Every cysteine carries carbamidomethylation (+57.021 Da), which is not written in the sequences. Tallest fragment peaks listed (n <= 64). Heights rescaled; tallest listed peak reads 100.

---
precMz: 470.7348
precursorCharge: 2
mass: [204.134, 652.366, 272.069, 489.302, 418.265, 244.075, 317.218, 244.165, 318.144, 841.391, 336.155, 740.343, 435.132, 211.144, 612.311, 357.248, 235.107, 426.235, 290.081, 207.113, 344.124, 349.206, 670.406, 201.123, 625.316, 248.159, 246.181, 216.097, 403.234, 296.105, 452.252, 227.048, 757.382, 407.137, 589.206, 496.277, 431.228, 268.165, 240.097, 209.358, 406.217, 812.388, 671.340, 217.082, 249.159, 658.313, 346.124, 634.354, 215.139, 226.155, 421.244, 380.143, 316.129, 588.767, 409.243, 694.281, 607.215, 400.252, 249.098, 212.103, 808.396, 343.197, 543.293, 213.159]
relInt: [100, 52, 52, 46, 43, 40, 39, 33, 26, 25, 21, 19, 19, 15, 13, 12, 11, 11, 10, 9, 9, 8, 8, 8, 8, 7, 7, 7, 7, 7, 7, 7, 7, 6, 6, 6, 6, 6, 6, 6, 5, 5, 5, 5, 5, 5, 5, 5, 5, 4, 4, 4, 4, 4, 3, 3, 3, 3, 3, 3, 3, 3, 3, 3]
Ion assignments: b2+ at 201.123 | y2+ at 248.159 | y3+ at 349.206 | y4+ at 496.277 | y5+ at 625.316 | y6+ at 740.343 | y7+ at 841.391
Ranked matches:
- VTDEFTTK 0.90
Mods: none
Elemental formula: C41H65N9O16
Precursor error: +0.1 ppm
Intensity explained: 10%
Bond coverage: 6 of 7
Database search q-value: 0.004
Protein match: Ribosome-recycling factor (frr, B1XJ13)
Observed mass: 939.455 Da

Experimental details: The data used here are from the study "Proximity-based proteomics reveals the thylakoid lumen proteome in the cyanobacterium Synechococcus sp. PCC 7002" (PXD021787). Species in the dataset: Synechococcus sp. and Picosynechococcus sp. PCC 7002. The enzyme used for digestion was trypsin. Note that the instrument was Q Exactive HF-X. The peak lists were processed by MaxQuant, which moves fragments of known charge to their 1+ m/z.